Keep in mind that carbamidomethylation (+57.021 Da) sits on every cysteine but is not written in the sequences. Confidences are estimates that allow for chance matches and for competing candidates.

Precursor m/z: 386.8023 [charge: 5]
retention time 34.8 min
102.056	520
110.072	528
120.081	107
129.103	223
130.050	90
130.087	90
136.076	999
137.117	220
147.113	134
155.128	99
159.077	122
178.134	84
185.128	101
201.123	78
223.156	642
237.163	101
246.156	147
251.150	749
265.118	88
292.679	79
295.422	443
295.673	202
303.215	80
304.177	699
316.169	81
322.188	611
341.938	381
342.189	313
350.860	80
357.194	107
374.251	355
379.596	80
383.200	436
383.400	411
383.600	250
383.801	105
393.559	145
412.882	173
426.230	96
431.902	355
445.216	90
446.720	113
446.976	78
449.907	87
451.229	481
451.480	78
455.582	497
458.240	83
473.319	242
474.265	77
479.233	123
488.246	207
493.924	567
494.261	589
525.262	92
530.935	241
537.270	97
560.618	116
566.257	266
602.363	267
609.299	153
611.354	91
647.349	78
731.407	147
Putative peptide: HIAEDADRKYEEVARK
Chance of being right: 99%
PTMs: none; Chemical formula: C82H132N26O28; Theoretical neutral mass: 1928.9704 Da; Backbone bonds with an ion: 12 of 15; Species: Homo sapiens; Precursor neutral mass: 1928.975 Da; Order not shown by the fragments: H1-I2, R8-Y10
Assigned peaks: 136.076 [imm Y] | 251.150 [b2] | 304.177 [b3-H2O] | 223.156 [a2] | 322.188 [b3] | 494.261 [y12+++ iso1] | 493.924 [y12+++] | 110.072 [imm H] | 102.056 [imm E] | 455.582 [y11+++] | 451.229 [b4] | 383.200 [prec-H2O^5] | 383.400 [prec-NH3^5] | 431.902 [y10+++] | 374.251 [y3] | 602.363 [y5] | 566.257 [b5] | 383.600 [prec-NH3^5 iso1] | 473.319 [y4] | 129.103 [y1-H2O] | 731.407 [y6] | 393.559 [y9+++] | 147.113 [y1] | 560.618 [y14+++] | 383.801 [prec-NH3^5 iso2] | 237.163 [y4++] | 185.128 [internal-IA] | 130.087 [y1-NH3] | 303.215 [y2] | 292.679 [y5-H2O++] | 647.349 [y10++]

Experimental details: Sample: Homo sapiens. Sample details: material: prostate tissue, FFPE radical prostatectomy; extract: whole cell protein extract, FASP digest; method: super-SILAC spike-in, SAX fractionation, Q Exactive. Digestion enzyme: trypsin. How were the ions fragmented? By HCD.